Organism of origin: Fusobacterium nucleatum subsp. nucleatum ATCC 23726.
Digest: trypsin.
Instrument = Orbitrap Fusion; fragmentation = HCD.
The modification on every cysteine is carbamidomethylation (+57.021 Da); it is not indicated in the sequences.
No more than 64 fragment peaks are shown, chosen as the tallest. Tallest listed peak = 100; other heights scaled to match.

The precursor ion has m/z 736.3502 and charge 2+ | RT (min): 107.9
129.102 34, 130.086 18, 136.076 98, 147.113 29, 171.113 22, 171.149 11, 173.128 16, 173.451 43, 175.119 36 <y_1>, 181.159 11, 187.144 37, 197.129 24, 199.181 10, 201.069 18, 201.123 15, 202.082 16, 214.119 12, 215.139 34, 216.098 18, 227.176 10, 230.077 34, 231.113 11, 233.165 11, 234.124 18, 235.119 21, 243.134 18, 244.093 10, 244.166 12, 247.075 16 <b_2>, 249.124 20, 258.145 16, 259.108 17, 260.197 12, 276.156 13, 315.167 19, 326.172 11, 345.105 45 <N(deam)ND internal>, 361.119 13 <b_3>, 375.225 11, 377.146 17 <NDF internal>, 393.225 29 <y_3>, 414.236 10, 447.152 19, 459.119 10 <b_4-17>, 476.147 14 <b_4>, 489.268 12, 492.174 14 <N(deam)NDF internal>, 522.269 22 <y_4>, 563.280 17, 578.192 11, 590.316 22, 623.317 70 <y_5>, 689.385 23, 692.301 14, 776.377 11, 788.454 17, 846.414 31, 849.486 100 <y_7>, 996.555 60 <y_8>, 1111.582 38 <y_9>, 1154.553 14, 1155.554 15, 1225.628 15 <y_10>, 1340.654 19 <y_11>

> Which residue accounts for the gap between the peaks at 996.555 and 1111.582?
Taking the difference yields 115.027, in agreement with aspartate (D), residue mass 115.027.

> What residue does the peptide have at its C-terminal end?
Arginine, written R.

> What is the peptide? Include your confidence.
MN(deam)NDFILTEFAR, probability 99%

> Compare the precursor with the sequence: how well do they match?
The deviation from the calculated m/z of 736.3479 is +3.1 ppm.